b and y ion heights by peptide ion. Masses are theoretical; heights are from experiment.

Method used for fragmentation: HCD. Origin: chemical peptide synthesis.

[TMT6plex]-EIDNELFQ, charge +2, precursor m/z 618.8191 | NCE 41
147.0764=55 (y1)|294.1448=18 (y2)|359.2128=28 (b1)|472.2969=16 (b2)|587.3238=62 (b3)|701.3668=63 (b4)|830.4093=100 (b5)|943.4934=11 (b6)

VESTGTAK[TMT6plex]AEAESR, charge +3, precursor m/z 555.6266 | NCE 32
175.1190=2 (y1)|229.1183=23 (b2)|262.1510=7 (y2)|316.1503=3 (b3)|462.2307=4 (y4)|510.2878=5 (y7²⁺)|545.8063=8 (y8²⁺)|591.2733=4 (y5)|596.3302=8 (y9²⁺)|624.8409=27 (y10²⁺)|
662.3104=6 (y6)|675.3647=20 (y11²⁺)|718.8807=100 (y12²⁺)|783.4020=21 (y13²⁺)

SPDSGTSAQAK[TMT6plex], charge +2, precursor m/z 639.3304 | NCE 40
185.0921=32 (b2)|300.1190=61 (b3)|376.2757=79 (y1)|387.1510=14 (b4)|444.1725=10 (b5)|447.3128=100 (y2)|545.2202=6 (b6)|575.3714=75 (y3)|595.8144=10 (y10²⁺)|646.4086=64 (y4)|
703.2893=2 (b8)|733.4406=79 (y5)|834.4882=27 (y6)|891.5097=34 (y7)|978.5417=22 (y8)|1093.5687=16 (y9)

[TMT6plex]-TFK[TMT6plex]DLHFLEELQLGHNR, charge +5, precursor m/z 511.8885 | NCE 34
175.1190=7 (y1)|213.6140=7 (y3²⁺)|242.1248=7 (y4²⁺)|289.1619=10 (y2)|298.6668=2 (y5²⁺)|400.9095=22 (b6³⁺)|426.2208=15 (y3)|449.9324=19 (b7³⁺)|475.7892=100 (b4²⁺)|478.2863=2 (b2)|
483.2422=53 (y4)|487.6270=6 (b8³⁺)|530.6412=31 (b9³⁺)|532.3312=59 (b5²⁺)|535.9547=2 (y13³⁺)|548.2807=7 (y9²⁺)|573.6555=43 (b10³⁺)|596.3263=37 (y5)|600.8607=41 (b6²⁺)|604.8228=3 (y10²⁺)|
611.3502=8 (b11³⁺)|674.3949=10 (b7²⁺)|724.3849=8 (y6)|730.9370=3 (b8²⁺)|795.4583=6 (b9²⁺)|837.4689=5 (y7)|859.9796=11 (b10²⁺)|966.5115=3 (y8)|1095.5542=3 (y9)

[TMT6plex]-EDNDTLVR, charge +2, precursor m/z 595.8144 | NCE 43
175.1190=100 (y1)|274.1874=10 (y2)|359.2128=18 (b1)|387.2714=8 (y3)|474.2397=39 (b2)|488.3191=80 (y4)|588.2827=18 (b3)|603.3461=5 (y5)|703.3096=86 (b4)|717.3890=30 (y6)|
804.3573=43 (b5)|832.4159=13 (y7)|917.4413=19 (b6)

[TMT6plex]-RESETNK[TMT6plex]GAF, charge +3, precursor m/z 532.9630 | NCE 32
166.0863=100 (y1)|193.6393=15 (b1²⁺)|237.1234=19 (y2)|258.1606=30 (b2²⁺)|294.1448=4 (y3)|301.6766=15 (b3²⁺)|366.1979=85 (b4²⁺)|386.2713=7 (b1)|416.7217=30 (b5²⁺)|473.7432=41 (b6²⁺)|
651.4027=52 (y4)|652.3721=44 (b7²⁺)|680.8829=41 (b8²⁺)|716.4014=56 (b9²⁺)|731.3885=15 (b4)|765.4457=41 (y5)|832.4362=7 (b5)|866.4933=41 (y6)|946.4791=7 (b6)|995.5359=11 (y7)|
1082.5680=19 (y8)|1211.6106=4 (y9)

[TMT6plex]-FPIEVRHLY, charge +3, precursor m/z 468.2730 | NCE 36
182.0812=14 (y1)|295.1652=4 (y2)|377.2386=100 (b1)|432.2242=4 (y3)|474.2914=8 (b2)|486.2974=50 (b6²⁺)|554.8269=13 (b7²⁺)|587.3754=14 (b3)|611.3689=1 (b8²⁺)|687.3937=14 (y5)|
716.4180=20 (b4)|815.4865=8 (b5)|816.4363=21 (y6)|971.5876=6 (b6)

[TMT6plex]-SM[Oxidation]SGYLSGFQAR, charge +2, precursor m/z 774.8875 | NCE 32
175.1190=100 (y1)|317.2022=50 (b1)|578.3045=33 (y5)|665.3365=33 (y6)|771.3544=33 (b5)|778.4206=33 (y7)|884.4385=17 (b6)|998.5054=50 (y9)|1028.4921=33 (b8)|1085.5375=50 (y10)